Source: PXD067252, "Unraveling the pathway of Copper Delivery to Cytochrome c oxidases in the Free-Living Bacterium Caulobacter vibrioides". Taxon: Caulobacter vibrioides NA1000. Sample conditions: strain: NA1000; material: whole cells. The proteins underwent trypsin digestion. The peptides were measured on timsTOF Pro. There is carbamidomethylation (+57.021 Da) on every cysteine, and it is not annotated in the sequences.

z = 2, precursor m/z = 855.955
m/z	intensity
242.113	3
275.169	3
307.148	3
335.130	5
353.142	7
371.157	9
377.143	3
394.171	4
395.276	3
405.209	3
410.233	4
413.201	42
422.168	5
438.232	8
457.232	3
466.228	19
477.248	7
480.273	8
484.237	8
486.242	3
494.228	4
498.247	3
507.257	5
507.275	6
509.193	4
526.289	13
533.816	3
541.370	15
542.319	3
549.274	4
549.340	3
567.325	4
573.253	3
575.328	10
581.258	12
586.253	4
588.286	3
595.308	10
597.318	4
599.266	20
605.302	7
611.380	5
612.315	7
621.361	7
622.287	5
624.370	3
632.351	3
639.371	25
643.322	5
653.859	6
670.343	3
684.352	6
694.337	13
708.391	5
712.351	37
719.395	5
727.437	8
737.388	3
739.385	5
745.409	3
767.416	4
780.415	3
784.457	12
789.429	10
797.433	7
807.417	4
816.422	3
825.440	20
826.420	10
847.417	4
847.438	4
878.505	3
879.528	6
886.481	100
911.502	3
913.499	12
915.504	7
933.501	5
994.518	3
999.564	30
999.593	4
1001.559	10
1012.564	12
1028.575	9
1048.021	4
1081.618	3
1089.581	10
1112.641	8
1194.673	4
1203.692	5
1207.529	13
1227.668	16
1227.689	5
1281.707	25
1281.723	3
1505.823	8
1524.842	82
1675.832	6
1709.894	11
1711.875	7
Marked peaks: 275.169 -> y_3 +GAK, 477.248 -> y_5 +AM, 605.302 -> y_6 +Q, 789.429 -> y_8 +AL, 886.481 -> y_9 +P, 999.564 -> y_10 +L, 1112.641 -> y_11 +I, 1227.668 -> y_12 +D, 1524.842 -> y_15 +PSL, 371.157 -> b_4, 484.237 -> b_5 +L, 599.266 -> b_6 +D, 712.351 -> b_7 +I, 825.440 -> b_8 +L, 588.286 -> y_6-NH3, 353.142 -> b_4-H2O, 466.228 -> b_5-H2O, 581.258 -> b_6-H2O, 694.337 -> b_7-H2O, 807.417 -> b_8-H2O, 684.352 -> a_7, 847.438 -> p-NH3^2, 413.201 -> internal PSLD, 526.289 -> internal PSLDI, 612.315 -> internal PALQAM, 639.371 -> internal PSLDIL
What it could be: {"DAPSLDILPALQAMGAK": "almost certain"}
PTMs: none; Elemental formula: C75H127N19O24S; Monoisotopic mass: 1709.9022 Da; Share of listed intensity explained: 55%; Protein match: UDP-glucose 6-dehydrogenase (CCNA_02464, A0A0H3C951); Position in protein: 333-349; Organism: Caulobacter vibrioides; Order not fixed by the main ion series: D1-A2, P3-S4, A10-L11, A13-M14, G15-K17